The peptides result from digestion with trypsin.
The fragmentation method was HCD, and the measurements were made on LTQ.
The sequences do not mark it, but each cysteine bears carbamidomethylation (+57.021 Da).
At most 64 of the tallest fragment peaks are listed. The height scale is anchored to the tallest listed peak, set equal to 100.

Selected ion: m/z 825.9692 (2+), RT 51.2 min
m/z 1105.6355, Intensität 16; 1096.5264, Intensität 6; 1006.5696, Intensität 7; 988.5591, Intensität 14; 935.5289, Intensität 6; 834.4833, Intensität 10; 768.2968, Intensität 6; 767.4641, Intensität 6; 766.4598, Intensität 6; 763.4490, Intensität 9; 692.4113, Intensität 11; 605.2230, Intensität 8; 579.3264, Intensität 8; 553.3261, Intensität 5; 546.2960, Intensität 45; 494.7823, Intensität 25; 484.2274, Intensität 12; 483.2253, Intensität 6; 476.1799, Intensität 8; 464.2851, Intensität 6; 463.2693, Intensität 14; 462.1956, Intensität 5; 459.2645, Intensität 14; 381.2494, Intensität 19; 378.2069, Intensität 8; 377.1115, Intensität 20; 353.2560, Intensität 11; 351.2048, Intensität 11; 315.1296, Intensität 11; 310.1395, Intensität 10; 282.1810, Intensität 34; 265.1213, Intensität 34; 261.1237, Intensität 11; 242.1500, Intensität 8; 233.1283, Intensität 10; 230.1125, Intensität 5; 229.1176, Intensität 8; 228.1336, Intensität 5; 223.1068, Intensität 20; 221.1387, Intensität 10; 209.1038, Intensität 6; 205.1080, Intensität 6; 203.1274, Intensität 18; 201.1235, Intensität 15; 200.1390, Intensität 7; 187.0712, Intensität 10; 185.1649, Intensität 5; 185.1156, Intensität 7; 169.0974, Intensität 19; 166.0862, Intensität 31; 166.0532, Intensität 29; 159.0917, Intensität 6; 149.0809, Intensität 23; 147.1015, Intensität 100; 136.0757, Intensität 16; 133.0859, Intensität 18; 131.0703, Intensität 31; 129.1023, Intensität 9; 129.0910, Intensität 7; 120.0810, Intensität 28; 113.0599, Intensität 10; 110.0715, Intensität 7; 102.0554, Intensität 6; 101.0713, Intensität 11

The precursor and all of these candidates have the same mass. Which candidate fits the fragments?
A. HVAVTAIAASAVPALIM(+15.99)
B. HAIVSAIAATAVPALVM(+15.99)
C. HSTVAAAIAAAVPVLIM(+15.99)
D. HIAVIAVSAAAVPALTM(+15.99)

HAIVSAIAATAVPALVM(+15.99), candidate B. Matches (b and y ions) = 5 for A, 13 for B, 1 for C and 1 for D.

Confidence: 99%
Fragment matches: 102.0554: y1-CH4SO, 110.0715: Imm-H, 166.0532: y1, 201.1235: y2-CH4SO, 209.1038: b2, 265.1213: y2, 282.1810: int(PAL), 378.2069: y3, 381.2494: int(VPAL), 459.2645: b10-H2O 2+, 494.7823: b11-H2O 2+, 546.2960: y5, 553.3261: b12 2+, 579.3264: b6, 692.4113: b7, 763.4490: b8, 834.4833: b9, 935.5289: b10, 988.5591: b11-H2O, 1006.5696: b11, 1105.6355: b12